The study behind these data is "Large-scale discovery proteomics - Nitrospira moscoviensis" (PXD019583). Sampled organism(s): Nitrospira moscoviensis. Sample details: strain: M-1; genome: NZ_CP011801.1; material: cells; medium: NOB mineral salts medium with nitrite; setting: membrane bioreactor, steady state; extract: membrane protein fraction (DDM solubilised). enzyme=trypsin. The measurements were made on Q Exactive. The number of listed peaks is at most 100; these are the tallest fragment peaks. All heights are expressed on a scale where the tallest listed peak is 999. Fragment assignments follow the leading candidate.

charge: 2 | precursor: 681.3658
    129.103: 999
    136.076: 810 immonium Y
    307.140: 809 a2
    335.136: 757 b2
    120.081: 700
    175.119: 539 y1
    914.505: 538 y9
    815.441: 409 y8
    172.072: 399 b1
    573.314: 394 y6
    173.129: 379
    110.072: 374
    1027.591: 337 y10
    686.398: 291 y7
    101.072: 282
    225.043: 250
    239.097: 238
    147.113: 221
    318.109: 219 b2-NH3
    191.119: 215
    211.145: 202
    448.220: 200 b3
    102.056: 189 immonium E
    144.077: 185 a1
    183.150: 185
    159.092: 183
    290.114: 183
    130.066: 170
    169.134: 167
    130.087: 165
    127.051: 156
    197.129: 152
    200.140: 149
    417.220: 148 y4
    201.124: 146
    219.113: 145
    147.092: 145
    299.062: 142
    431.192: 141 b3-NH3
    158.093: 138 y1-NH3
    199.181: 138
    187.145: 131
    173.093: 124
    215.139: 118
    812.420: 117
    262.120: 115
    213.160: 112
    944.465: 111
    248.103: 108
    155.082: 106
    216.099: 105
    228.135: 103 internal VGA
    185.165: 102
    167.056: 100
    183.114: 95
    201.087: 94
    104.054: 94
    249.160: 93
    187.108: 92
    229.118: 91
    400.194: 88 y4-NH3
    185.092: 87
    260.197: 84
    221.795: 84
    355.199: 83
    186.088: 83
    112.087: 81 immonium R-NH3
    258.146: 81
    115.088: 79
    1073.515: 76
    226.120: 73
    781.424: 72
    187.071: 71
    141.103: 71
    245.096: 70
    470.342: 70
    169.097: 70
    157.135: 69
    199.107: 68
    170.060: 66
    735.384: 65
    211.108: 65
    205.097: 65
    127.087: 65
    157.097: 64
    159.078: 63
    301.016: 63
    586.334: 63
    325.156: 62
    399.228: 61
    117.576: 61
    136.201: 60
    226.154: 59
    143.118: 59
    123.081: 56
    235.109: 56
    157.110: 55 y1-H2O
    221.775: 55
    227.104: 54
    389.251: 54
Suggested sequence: (cam)-NYLVELGVGANR (85%); alternatively other (15%)
Precursor mass error: +5.2 ppm; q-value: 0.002; Taxon: Nitrospira moscoviensis